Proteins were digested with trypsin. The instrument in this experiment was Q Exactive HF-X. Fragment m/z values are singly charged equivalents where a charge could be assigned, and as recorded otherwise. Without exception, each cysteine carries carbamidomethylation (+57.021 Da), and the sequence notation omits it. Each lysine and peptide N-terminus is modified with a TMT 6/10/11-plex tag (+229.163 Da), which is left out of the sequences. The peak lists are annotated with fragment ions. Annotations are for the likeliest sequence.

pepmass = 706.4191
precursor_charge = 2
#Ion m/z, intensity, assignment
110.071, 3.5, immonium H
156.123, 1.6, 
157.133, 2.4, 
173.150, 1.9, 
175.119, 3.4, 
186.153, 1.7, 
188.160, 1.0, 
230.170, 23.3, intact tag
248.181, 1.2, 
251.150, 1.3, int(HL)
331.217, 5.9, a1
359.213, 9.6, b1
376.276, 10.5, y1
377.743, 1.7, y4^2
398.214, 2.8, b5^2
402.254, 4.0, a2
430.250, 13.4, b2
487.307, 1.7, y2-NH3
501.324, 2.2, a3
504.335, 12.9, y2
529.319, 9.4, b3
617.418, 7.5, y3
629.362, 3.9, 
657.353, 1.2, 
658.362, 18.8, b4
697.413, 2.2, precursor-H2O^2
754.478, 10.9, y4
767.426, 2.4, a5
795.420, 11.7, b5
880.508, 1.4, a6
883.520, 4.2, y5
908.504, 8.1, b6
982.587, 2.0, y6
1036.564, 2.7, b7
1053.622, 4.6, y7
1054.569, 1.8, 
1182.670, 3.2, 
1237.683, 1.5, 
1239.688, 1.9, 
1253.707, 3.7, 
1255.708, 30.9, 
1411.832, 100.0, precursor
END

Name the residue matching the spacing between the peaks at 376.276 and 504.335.
The difference is 128.059, which corresponds to glutamine (Q), residue mass 128.059.

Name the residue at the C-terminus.
Lysine (K).

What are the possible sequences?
{"EAVEHLQK": 0.99}

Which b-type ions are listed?
b1, b2, b3, b4, b5, b6 and b7.